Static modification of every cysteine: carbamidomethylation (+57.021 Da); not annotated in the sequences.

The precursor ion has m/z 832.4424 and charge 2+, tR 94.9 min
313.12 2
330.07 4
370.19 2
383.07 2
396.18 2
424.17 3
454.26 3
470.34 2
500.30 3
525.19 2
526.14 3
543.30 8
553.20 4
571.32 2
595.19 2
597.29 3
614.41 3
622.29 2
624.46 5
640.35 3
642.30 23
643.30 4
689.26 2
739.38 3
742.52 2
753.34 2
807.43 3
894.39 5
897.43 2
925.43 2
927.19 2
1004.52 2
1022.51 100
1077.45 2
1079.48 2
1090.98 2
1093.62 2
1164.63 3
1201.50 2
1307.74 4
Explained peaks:
454.26	y9-H2O++
500.30	b5
543.30	a6
553.20	b6-H2O
571.32	b6
614.41	a7
642.30	b7
643.30	b7 iso1
739.38	b8
1004.52	y10-H2O
1022.51	y10
1093.62	y11
1164.63	y12
Interpretation: VAEEAAAPPSPDAIVAR, probability 0.90
Modifications: none
Precursor mass error: +7.5 ppm
Matched intensity: 70%
Cleavages seen: 4 of 16
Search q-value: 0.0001

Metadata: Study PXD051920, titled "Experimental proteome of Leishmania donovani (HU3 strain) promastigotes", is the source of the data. The sample analysed here came from Leishmania donovani. The proteins underwent trypsin digestion. The instrument was LTQ Orbitrap Velos. Fragment tolerance: 0.5 m/z.